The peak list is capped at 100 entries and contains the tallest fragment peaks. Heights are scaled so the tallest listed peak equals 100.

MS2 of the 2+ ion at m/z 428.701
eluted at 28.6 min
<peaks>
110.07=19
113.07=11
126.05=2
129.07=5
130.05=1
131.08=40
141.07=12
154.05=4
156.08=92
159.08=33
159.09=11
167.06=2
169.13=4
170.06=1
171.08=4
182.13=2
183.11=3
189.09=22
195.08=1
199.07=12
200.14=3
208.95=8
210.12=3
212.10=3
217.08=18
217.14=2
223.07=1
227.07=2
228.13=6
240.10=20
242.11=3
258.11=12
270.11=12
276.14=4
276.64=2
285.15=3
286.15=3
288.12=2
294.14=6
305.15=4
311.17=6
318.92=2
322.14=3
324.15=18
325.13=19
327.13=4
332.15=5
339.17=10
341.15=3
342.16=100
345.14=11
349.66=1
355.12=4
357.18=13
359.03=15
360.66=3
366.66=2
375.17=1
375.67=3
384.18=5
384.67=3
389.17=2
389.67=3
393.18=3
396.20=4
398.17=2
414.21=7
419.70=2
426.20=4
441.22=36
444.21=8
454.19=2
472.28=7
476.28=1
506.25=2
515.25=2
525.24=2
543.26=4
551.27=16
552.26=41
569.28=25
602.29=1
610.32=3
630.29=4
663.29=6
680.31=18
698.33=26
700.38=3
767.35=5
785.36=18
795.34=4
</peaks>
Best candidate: ASEQVWH
Confidence in the match: confident
Modified residues: none; Formula: C38H53N11O12; Calculated mass: 855.3875 Da; Matched intensity: 78%; Cleavages seen: 6 of 6; Measured neutral mass: 855.387 Da; Order taken from the database: none
Identified fragments:
110.07 imm. H
131.08 a2
141.07 b2-H2O
156.08 y1
159.08 b2
159.09 imm. W
189.09 int SE-CO
199.07 int SE-H2O
200.14 int QV-CO
217.08 int SE
228.13 int QV
240.10 int EQ-H2O
258.11 int EQ
270.11 b3-H2O
285.15 y4^2
286.15 int VW
288.12 b3
324.15 y2-H2O
327.13 int SEQ-H2O
339.17 int EQV-H2O
341.15 y5-NH3^2
342.16 y2
345.14 int SEQ
349.66 y5^2
357.18 int EQV
384.18 y6-H2O^2
384.67 y6-NH3^2
393.18 y6^2
398.17 b4-H2O
414.21 int QVW
419.70 p-H2O^2
441.22 y3
444.21 int SEQV
543.26 int EQVW
551.27 y4-H2O
552.26 y4-NH3
569.28 y4
680.31 y5-H2O
698.33 y5
767.35 y6-H2O
785.36 y6

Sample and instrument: Sample species: Homo sapiens. Precursor fragmentation: HCD.